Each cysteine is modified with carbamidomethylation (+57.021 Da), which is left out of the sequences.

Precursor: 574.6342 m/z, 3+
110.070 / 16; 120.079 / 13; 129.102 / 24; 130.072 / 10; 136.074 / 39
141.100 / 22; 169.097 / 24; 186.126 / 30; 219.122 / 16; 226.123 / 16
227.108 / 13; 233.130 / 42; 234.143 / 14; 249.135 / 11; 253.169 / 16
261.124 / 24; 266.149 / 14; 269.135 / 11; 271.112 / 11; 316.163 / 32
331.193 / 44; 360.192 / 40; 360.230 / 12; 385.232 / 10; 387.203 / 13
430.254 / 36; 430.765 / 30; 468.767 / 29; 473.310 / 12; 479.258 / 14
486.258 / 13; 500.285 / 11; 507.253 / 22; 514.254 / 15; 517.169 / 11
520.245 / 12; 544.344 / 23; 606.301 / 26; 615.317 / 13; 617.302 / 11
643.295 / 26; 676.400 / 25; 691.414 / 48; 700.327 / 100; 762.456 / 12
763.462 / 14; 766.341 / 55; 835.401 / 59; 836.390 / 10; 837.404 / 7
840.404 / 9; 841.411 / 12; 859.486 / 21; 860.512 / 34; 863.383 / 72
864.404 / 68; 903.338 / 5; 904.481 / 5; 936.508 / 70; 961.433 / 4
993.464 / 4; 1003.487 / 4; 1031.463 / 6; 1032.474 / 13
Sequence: IRDEEGYPAFALVNK - possible; IRDEEGYPAFAIVNK - possible
The I/L forms fit the peaks equally well.
Annotation for the leading candidate:
  360.230 y3
  473.310 y4
  544.344 y5
  691.414 y6
  762.456 y7
  430.254 y8++
  514.254 b4
  643.295 b5
  700.327 b6
  863.383 b7
  1031.463 b9
  129.102 y1-H2O
  253.169 b2-NH3
  1003.487 a9
  316.163 internal PAF
  387.203 internal PAFA
  500.285 internal PAFAL
  120.079 immonium F
  136.074 immonium Y

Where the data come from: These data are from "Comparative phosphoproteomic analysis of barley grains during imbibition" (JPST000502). Sample conditions: organism: Hordeum vulgare; strain: Golden Promise; material: embryo; extract: phosphopeptide enrichment (HAMMOC, titania). Enzyme used for proteolysis: trypsin. Spectrometer: TripleTOF 5600.